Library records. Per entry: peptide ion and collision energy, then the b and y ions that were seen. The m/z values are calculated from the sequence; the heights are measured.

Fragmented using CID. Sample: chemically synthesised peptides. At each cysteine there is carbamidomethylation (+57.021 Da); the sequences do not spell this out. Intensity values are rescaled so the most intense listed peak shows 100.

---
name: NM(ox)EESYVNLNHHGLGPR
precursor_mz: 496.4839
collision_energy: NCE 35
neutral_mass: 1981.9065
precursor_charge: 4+
mz_values: [983.378,869.335,796.900,773.417,771.326,770.266,742.815,732.379,688.863,636.358,607.203,574.617,557.797,552.247,531.602,520.171,500.775,499.299,488.588,459.578,442.277,405.223,391.128,387.212,372.200,334.186,329.193,318.682,262.086]
intensity_values: [3,3,2,2,8,20,3,11,11,6,55,100,100,2,95,12,9,3,56,14,2,31,2,8,23,3,6,2,14]
annotation: ["b8","b7","y14^2","y7","b13^2","b6","b12^2","y13^2","y12^2","y6","b5","y15^3","y10^2","b14^3","y14^3","b4","y9^2","y5","y13^3","y12^3","y4","y11^3","b3","y7^2","y10^3","y9^3","y3","y6^2","b2"]

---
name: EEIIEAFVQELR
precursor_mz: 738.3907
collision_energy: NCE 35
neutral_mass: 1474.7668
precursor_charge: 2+
mz_values: [1301.662,1217.689,1188.578,1104.605,1059.536,991.521,931.477,862.478,832.409,791.441,685.340,673.869,644.373,614.303,609.348,552.806,545.304,496.264,485.261,417.246,372.177,288.203,259.092]
intensity_values: [13,11,11,40,13,90,32,90,21,100,28,4,81,19,13,9,90,1,15,38,26,22,15]
annotation: ["b11","y10","b10","y9","b9","y8","b8","y7","b7","y6","b6","y11^2","y5","b5","y10^2","y9^2","y4","y8^2","b4","y3","b3","y2","b2"]

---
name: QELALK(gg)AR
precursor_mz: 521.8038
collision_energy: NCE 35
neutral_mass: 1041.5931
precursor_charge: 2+
mz_values: [914.542,868.489,797.452,785.499,672.415,601.378,555.314,488.294,457.775,442.230,434.748,399.229,393.253,371.193,336.711,301.193,258.108,246.156,175.119]
intensity_values: [2,6,9,29,36,71,8,100,9,17,1,3,18,16,10,4,16,48,12]
annotation: ["y7","b7","b6","y6","y5","y4","b5","y3","y7^2","b4","b7^2","b6^2","y6^2","b3","y5^2","y4^2","b2","y2","y1"]

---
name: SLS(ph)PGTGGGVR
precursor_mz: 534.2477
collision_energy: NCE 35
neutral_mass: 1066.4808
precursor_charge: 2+
mz_values: [867.372,700.374,623.244,603.321,546.299,522.196,490.732,465.174,445.252,434.190,388.230,368.122,350.690,331.209,274.187,201.123,175.119]
intensity_values: [38,100,3,10,11,3,5,9,26,34,9,43,12,5,2,34,5]
annotation: ["y9","y8","b6","y7","y6","b5","y10^2","b4","y5","y9^2","y4","b3","y8^2","y3","y2","b2","y1"]

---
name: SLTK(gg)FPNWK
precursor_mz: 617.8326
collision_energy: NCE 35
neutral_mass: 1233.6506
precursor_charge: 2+
mz_values: [1088.552,1034.542,933.494,902.473,788.430,691.356,574.317,544.780,544.309,517.775,467.251,447.235,333.192,302.171,201.123]
intensity_values: [7,14,15,3,2,79,3,14,69,100,11,4,4,4,3]
annotation: ["b8","y7","y6","b7","b6","y5","y8^2","b8^2","b4","y7^2","y6^2","y3","y2","b3","b2"]

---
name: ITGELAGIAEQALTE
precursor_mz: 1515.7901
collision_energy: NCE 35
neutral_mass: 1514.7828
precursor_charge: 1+
mz_values: [1402.706,1368.737,1301.658,1267.689,1244.637,1154.605,1115.594,1083.568,1002.510,955.509,931.473,874.452,826.467,761.368,755.430,642.346,585.324,514.287]
intensity_values: [3,60,10,78,2,100,5,39,7,19,11,2,11,8,21,9,2,3]
annotation: ["y14","b14","y13","b13","y12","b12","y11","b11","y10","b10","y9","y8","b9","y7","b8","b7","b6","b5"]

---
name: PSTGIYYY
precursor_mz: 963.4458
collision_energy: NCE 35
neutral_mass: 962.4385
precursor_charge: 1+
mz_values: [866.393,782.372,779.361,678.313,621.292,619.309,508.208,456.245,345.145,343.161,286.140]
intensity_values: [3,100,15,1,3,88,8,59,5,11,1]
annotation: ["y7","b7","y6","y5","y4","b6","y3","b5","y2","b4","b3"]

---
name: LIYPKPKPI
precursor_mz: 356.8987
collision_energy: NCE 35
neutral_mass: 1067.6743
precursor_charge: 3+
mz_values: [679.450,582.397,478.302,454.302,421.760,390.239,340.229,308.197,291.702,229.155,227.175]
intensity_values: [8,2,54,8,100,1,10,5,3,4,11]
annotation: ["y6","y5","y8^2","y4","y7^2","b3","y6^2","b5^2","y5^2","y2","b2"]

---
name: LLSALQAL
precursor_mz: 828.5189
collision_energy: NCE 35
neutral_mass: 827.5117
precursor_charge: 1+
mz_values: [715.435,697.424,626.387,602.351,515.319,498.329,444.282,385.245,331.198,314.207]
intensity_values: [5,100,48,10,4,19,4,8,6,2]
annotation: ["y7","b7","b6","y6","y5","b5","y4","b4","y3","b3"]

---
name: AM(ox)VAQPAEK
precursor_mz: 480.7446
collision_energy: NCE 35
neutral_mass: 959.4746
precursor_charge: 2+
mz_values: [814.376,742.409,685.334,643.341,572.304,517.244,445.226,444.245,389.185,371.708,347.193,318.148,276.155,219.080,147.113]
intensity_values: [7,100,7,70,20,27,25,48,20,5,5,34,5,45,5]
annotation: ["b8","y7","b7","y6","y5","b5","y8^2","y4","b4","y7^2","y3","b3","y2","b2","y1"]

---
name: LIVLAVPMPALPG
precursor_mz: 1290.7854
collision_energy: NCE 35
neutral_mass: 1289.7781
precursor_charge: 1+
mz_values: [1215.753,1177.701,1118.701,1064.617,1005.617,965.549,934.579,852.465,837.527,781.428,706.486,682.359,609.433,510.365,454.266]
intensity_values: [71,6,100,2,14,6,4,2,18,6,5,44,21,36,3]
annotation: ["b12","y12","b11","y11","b10","y10","b9","y9","b8","y8","b7","y7","b6","b5","y5"]

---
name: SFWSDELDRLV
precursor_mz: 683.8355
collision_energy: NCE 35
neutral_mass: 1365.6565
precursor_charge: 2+
mz_values: [1249.585,1136.501,1132.563,980.400,946.484,865.373,859.452,752.289,744.425,640.320,625.296,623.246,615.382,568.754,566.785,508.219,502.298,421.187,387.271,235.108,231.170]
intensity_values: [6,44,8,7,17,5,10,3,5,7,100,4,9,55,33,7,9,6,9,2,4]
annotation: ["b10","b9","y9","b8","y8","b7","y7","b6","y6","y10^2","b10^2","b5","y5","b9^2","y9^2","b4","y4","b3","y3","b2","y2"]

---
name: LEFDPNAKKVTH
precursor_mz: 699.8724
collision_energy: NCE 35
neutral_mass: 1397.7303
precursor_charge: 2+
mz_values: [1243.668,1156.611,1142.620,1043.552,1009.543,915.457,894.516,797.463,787.362,716.325,683.420,643.330,622.338,612.383,602.282,578.809,571.814,522.280,505.229,484.288,458.232,447.761,399.235,390.202,356.193,342.214,257.124,243.134]
intensity_values: [39,9,15,7,8,4,100,4,6,2,29,44,10,11,3,73,9,3,39,11,3,47,7,3,5,2,6,19]
annotation: ["b11","y10","b10","b9","y9","b8","y8","y7","b7","b6","y6","y11^2","b11^2","y5","b5","y10^2","b10^2","b9^2","b4","y4","b8^2","y8^2","y7^2","b3","y3","y6^2","y2","b2"]

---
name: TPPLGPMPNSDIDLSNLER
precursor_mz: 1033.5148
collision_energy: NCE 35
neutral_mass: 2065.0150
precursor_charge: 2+
mz_values: [1891.911,1867.922,1770.869,1762.868,1657.785,1649.784,1600.764,1535.741,1503.711,1448.709,1372.670,1335.625,1275.618,1220.598,1161.575,1107.514,1074.543,992.487,982.991,959.516,934.465,905.455,885.938,846.432,829.396,800.885,752.359,731.405,694.359,686.839,618.321,531.289,466.266,417.246,409.245]
intensity_values: [4,32,9,1,39,1,50,2,5,3,64,30,3,5,10,17,5,15,62,28,100,3,2,10,23,9,1,56,13,13,7,3,6,3,4]
annotation: ["b18","y17","y16","b17","y15","b16","y14","b15","y13","b14","y12","b13","y11","b12","y10","b11","y9","b10","y18^2","y8","y17^2","b9","y16^2","y7","y15^2","y14^2","y13^2","y6","b7","y12^2","y5","y4","b5","y3","b4"]